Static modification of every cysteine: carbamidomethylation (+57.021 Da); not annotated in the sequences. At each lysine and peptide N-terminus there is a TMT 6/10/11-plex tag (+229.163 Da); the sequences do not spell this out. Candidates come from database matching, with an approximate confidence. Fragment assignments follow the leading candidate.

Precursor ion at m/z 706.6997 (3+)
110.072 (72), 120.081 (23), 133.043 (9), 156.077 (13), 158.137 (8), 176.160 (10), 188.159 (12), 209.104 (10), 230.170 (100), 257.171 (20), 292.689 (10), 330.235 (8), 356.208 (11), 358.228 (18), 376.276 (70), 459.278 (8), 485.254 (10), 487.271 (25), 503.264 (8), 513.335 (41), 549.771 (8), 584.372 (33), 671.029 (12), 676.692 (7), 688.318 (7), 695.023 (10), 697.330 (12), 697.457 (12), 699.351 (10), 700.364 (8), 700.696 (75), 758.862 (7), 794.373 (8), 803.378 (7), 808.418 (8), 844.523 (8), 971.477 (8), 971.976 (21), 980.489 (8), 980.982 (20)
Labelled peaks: -
Likeliest peptide: unidentified

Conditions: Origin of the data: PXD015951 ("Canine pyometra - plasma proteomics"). In terms of species, the sample is from Canis lupus familiaris. The digesting enzyme was trypsin. Which instrument? Q Exactive Plus.